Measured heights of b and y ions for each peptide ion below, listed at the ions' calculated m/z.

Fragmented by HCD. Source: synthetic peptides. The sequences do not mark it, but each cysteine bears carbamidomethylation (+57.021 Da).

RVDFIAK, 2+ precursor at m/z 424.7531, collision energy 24
147.113 64 y1
218.150 62 y2
316.182 3 b5++
331.234 3 y3
371.204 37 b3
478.302 18 y4
518.272 66 b4
593.329 2 y5
631.356 95 b5
692.398 2 y6
702.393 100 b6

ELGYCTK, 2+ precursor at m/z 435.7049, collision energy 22
147.113 6 y1
243.134 8 b2
248.160 16 y2
286.131 4 y4++
314.642 32 y5++
371.184 7 y6++
408.191 78 y3
571.254 13 y4
628.276 100 y5
741.360 2 y6

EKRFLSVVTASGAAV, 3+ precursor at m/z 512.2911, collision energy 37
118.086 100 y1
189.123 56 y2
414.246 3 b3
430.753 13 b7++
480.287 16 b8++
530.811 18 b9++
566.330 13 b10++
609.846 4 b11++
638.356 8 b12++
674.398 7 b5
709.394 3 b14++
761.430 4 b6
860.499 22 b7
959.567 26 b8
1060.615 8 b9
1131.652 4 b10
1275.706 3 b12

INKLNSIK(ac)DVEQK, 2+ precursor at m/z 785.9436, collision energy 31
147.113 14 y1
228.134 23 b2
275.171 30 y2
356.229 28 b3
404.214 7 y3
469.313 42 b4
503.282 39 y4
583.356 11 b5
618.309 31 y5
670.388 14 b6
672.380 42 y11++
729.402 20 y12++
783.472 6 b7
788.415 55 y6
901.499 19 y7
988.531 46 y8
1068.605 14 b9
1102.574 100 y9
1167.673 5 b10
1215.658 64 y10
1343.753 15 y11

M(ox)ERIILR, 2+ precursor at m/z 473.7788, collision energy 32
175.119 100 y1
273.639 2 b4++
277.085 4 b2
288.203 18 y2
330.181 4 b5++
335.740 52 y5++
400.261 13 y6++
401.287 28 y3
433.186 5 b3
514.371 45 y4
546.270 10 b4
659.354 29 b5
772.439 28 b6

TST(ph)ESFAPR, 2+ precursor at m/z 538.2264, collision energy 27
175.119 7 y1
272.172 41 y2
343.209 41 y3
370.101 3 b3
490.277 43 y4
577.309 100 y5
706.352 60 y6

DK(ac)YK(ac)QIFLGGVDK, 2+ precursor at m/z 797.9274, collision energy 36
147.113 51 y1
262.140 97 y2
286.140 14 b2
418.230 38 y4
449.203 35 b3
475.251 100 y5
588.335 65 y6
619.309 35 b4
735.404 74 y7
740.414 11 y12++
747.367 9 b5
848.488 41 y8
860.451 9 b6
976.546 28 y9
1146.652 31 y10

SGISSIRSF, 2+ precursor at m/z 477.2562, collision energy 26
145.061 4 b2
166.086 39 y1
253.118 4 y2
258.145 23 b3
345.177 11 b4
348.687 1 y6++
394.717 1 b8++
405.229 13 y7++
409.219 6 y3
522.303 14 y4
545.293 3 b6
609.336 30 y5
696.367 100 y6
701.394 6 b7
788.426 2 b8
809.452 4 y7
866.473 2 y8

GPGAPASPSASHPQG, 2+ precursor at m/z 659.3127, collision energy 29
155.081 4 b2
204.098 1 y2
212.103 20 b3
283.140 47 b4
301.151 18 y3
380.193 3 b5
390.685 2 y8++
434.201 3 y9++
438.210 3 y4
451.230 5 b6
509.241 5 b12++
518.246 37 y11++
525.242 2 y5
538.262 6 b7
553.765 2 y12++
596.279 2 y6
630.802 2 y14++
683.311 2 y7
780.363 29 y8
867.396 16 y9
938.433 9 y10
1017.475 11 b12
1035.485 100 y11
1163.544 4 y13

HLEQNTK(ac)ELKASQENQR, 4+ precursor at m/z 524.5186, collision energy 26
175.119 3 y1
251.150 13 b2
303.178 3 y2
311.651 6 b5++
337.664 2 y5++
362.175 18 b6++
380.193 6 b3
381.180 2 y6++
417.220 16 y3
458.244 7 y11+++
480.746 14 y8++
491.927 30 y12+++
508.251 23 b4
511.749 10 b8++
537.289 28 y9++
546.263 26 y4
601.810 84 y10++
622.294 33 b5
674.322 6 y5
686.863 100 y11++
711.373 8 b12++
723.342 19 b6
737.386 26 y12++
761.354 7 y6
775.402 2 b13++
832.391 13 y7
1135.574 2 b9

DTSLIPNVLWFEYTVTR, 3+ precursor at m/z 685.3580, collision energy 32
175.119 33 y1
217.082 22 b2
304.114 22 b3
375.235 15 y3
417.198 28 b4
476.283 22 y4
530.282 17 b5
627.335 6 b6
639.346 46 y5
762.896 16 y12++
768.389 54 y6
819.438 10 y13++
840.446 12 b8
915.457 98 y7
1101.536 100 y8
1214.620 34 y9
1524.785 11 y12

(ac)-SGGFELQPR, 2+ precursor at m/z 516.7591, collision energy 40
175.119 38 y1
187.071 15 b2
244.093 75 b3
272.172 95 y2
391.161 18 b4
400.230 40 y3
513.314 100 y4
520.204 2 b5
642.357 100 y5
789.425 26 y6
846.447 10 y7
903.468 11 y8

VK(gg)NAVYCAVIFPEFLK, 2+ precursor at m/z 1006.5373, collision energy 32
147.113 7 y1
260.197 7 y2
342.214 13 b2
407.265 14 y3
456.257 13 b3
527.294 23 b4
536.308 5 y4
626.362 10 b5
633.361 100 y5
780.429 50 y6
789.425 4 b6
893.513 22 y7
949.456 5 b7
992.582 10 y8
1020.493 6 b8
1063.619 12 y9
1119.562 7 b9
1223.649 17 y10
1379.714 5 b11
1386.713 45 y11
1485.781 11 y12
1556.818 9 y13
1670.861 8 y14